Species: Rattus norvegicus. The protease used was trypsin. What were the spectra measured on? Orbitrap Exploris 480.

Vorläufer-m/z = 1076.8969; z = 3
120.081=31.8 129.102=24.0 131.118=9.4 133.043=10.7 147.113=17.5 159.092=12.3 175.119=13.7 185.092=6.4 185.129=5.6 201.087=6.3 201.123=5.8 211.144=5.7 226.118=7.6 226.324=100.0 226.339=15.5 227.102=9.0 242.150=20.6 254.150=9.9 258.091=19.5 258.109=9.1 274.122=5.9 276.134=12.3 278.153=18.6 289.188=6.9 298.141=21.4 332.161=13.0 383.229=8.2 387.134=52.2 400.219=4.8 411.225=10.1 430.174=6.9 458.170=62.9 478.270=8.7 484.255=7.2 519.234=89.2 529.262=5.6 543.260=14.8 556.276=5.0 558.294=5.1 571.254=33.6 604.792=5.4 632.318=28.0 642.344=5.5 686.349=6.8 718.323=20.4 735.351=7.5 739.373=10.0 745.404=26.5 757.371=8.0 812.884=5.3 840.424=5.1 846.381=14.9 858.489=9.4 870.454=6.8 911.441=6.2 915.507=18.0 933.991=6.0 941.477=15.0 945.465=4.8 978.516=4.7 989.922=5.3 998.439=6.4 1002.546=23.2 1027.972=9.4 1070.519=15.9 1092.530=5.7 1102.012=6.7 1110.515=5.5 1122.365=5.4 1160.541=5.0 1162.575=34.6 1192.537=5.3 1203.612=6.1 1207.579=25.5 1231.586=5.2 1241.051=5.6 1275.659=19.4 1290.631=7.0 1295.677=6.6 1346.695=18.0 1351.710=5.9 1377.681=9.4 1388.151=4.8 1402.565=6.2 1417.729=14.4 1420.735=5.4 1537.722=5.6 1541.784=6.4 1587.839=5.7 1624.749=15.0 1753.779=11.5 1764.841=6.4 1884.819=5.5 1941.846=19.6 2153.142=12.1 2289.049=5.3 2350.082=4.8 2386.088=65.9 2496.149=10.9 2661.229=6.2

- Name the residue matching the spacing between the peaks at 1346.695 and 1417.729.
  The residue mass of alanine (A) is 71.037, which matches the gap of 71.034.

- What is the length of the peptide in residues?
  Number of residues: 31.

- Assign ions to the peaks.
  [(519.23, "y4"), (1162.58, "y10"), (632.32, "y5"), (745.40, "y6"), (1002.55, "y9"), (242.15, "internal GIA"), (1275.66, "y11"), (915.51, "y8"), (1346.70, "y12"), (1417.73, "y13"), (175.12, "y1"), (133.04, "immonium C(cam)"), (254.15, "b3-18"), (858.49, "y7"), (757.37, "b7"), (870.45, "b8"), (1351.71, "b13-18"), (1587.84, "y15"), (529.26, "b5"), (642.34, "b6"), (400.22, "b4"), (978.52, "y19-17^2+")]

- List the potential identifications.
  * ASLQELDLGSNKLGNTGIAALC(+57.02)SGLLLPSC(+57.02)R (99%)

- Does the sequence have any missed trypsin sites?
  1 missed: after K12.

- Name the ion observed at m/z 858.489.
  The identity of the m/z 858.489 peak is y7: the last 7 residues (LLLPSCR), charge 1+.

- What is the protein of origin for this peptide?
  Ribonuclease inhibitor (Rnh1, P29315), residues 222 to 252.